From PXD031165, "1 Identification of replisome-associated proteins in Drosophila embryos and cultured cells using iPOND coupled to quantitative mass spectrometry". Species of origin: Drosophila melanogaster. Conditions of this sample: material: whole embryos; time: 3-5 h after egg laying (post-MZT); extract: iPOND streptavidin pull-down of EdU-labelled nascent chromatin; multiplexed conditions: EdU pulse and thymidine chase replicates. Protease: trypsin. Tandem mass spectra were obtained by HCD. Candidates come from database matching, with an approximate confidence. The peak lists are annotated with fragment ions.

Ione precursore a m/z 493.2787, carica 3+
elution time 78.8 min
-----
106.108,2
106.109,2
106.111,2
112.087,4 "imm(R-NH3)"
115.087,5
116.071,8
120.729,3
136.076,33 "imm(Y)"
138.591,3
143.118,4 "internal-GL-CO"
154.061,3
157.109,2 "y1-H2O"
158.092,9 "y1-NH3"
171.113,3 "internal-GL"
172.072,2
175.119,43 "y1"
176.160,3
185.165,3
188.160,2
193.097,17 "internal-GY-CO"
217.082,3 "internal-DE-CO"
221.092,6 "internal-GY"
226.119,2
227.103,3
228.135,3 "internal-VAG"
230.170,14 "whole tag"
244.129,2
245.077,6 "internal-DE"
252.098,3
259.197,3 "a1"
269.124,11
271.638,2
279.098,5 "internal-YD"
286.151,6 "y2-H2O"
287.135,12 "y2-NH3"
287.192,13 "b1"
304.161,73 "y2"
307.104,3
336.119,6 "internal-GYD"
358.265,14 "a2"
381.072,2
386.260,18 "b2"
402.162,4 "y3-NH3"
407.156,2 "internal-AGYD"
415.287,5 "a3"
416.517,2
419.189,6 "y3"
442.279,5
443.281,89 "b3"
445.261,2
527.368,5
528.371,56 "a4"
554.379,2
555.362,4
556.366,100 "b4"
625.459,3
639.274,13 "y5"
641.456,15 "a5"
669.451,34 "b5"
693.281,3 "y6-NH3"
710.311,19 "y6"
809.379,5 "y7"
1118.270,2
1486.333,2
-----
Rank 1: [TMT6plex]-GVGLLVAGYDER, probability 0.99
PTMs: a TMT 6/10/11-plex tag on the N-terminus; Elemental formula: C63[13C]4H109N16[15N]O20; Matched intensity: 87%; Cleavages seen: 10 of 11; Protein: Proteasome subunit alpha type-1 (Prosalpha6, P12881); Organism: Drosophila melanogaster; Peptide ends: one end was not made by the enzyme; Order not fixed by the main ion series: G8-Y9